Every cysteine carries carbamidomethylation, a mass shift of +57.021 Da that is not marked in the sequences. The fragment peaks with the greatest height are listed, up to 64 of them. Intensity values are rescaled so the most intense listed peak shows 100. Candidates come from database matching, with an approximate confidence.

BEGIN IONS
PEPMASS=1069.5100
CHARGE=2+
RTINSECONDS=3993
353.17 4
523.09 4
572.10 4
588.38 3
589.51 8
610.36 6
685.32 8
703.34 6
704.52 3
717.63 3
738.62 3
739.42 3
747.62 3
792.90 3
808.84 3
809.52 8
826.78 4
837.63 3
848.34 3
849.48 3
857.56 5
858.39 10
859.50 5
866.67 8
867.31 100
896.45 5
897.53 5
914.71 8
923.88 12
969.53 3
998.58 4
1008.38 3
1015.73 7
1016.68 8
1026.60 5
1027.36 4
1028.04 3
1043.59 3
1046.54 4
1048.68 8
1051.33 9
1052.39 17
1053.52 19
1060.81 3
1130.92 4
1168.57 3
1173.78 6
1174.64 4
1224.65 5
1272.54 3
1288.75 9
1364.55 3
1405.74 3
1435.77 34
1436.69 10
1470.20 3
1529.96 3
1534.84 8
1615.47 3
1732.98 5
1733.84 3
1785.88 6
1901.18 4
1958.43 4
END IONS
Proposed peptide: EYIPTVFDNYSAQSAVDGR[Label:13C(6)] (confidence 99%)
Chemical formula: C88[13C]6H138N24O33; Mass error: -0.2 ppm; Intensity explained: 58%; Backbone bonds with an ion: 11 of 18; Protein: Rho-related GTP-binding protein RhoG (Rhog, P84096); Species: Mus musculus; Measured neutral mass: 2137.005 Da; Residues the ladder does not order: E1-Y2, P4-T5, N9-Y10, S14-V16, D17-R19
Ion assignments:
y(3) 353.17
y(6) 610.36
b(6)-H2O 685.32
b(6) 703.34
b(6) 13C 704.52
y(7) 738.62
y(8) 809.52
y(16)-H2O++ or y(16)-NH3++ 858.39
y(16)++ 867.31
y(9) 896.45
y(17)-H2O++ 914.71
y(17)++ 923.88
parent-H2O++ 1060.81
y(11) 1173.78
y(11) 13C 1174.64
b(10)-H2O 1224.65
y(12) 1288.75
y(13) 1435.77
y(13) 13C 1436.69
y(14) 1534.84
y(16) 1732.98
y(16) 13C 1733.84
b(16) 1785.88

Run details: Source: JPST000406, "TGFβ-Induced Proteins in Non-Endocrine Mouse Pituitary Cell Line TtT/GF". Taxonomy: Mus musculus. Experimental condition: strain: TtT/GF; material: cultured cells; silac mix: vehicle (light) and TGFβ (heavy); fraction: fraction 1. The enzyme used for digestion was trypsin. Spectra were acquired on LTQ Orbitrap. The fragment scans are low resolution (about ±0.5 m/z).